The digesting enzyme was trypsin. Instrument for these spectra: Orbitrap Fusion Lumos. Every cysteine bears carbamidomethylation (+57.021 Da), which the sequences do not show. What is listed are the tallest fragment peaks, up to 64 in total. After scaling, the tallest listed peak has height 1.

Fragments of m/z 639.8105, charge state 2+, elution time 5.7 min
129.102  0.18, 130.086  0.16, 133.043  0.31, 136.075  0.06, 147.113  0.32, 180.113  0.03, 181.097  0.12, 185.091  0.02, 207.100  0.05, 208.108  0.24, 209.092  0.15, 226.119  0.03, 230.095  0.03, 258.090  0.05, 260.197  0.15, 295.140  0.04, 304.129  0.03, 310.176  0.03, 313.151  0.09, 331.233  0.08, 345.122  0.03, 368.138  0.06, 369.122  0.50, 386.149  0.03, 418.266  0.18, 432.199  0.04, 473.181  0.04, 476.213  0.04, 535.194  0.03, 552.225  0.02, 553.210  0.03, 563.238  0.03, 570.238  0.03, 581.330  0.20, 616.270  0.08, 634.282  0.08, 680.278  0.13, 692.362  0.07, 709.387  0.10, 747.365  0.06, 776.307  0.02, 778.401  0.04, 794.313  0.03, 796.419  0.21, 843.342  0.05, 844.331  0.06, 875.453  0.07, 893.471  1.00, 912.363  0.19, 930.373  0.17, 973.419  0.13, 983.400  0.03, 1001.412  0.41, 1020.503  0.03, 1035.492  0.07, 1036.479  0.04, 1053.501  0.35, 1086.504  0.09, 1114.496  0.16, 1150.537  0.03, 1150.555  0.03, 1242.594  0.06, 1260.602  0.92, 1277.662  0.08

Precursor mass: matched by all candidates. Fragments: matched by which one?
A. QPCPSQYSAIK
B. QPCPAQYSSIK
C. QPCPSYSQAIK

Answer: A
Matched b and y ions by option: 13 for A, 8 for B and 11 for C.

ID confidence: 99%
Explained peaks: 129.102 y1-H2O | 130.086 y1-NH3 | 133.043 immonium C(cam) | 136.075 immonium Y | 147.113 y1 | 185.091 int. PS | 208.108 b2-H2O | 209.092 b2-NH3 | 226.119 b2 | 230.095 int. PC-CO | 258.090 int. PC | 260.197 y2 | 295.140 int. PSQ-H2O | 313.151 int. PSQ | 331.233 y3 | 345.122 int. CPS | 368.138 b3-H2O | 369.122 b3-NH3 | 386.149 b3 | 418.266 y4 | 473.181 int. CPSQ | 476.213 int. PSQY | 552.225 b5-H2O | 553.210 b5-NH3 | 570.238 b5 | 581.330 y5 | 634.282 int. PSQYSA | 680.278 b6-H2O | 692.362 y6-NH3 | 709.387 y6 | 778.401 y7-H2O | 796.419 y7 | 843.342 b7-H2O | 844.331 b7-NH3 | 875.453 y8-H2O | 893.471 y8 | 930.373 b8-H2O | 1001.412 b9-H2O | 1035.492 y9-H2O | 1036.479 y9-NH3 | 1053.501 y9 | 1114.496 b10-H2O | 1150.555 y10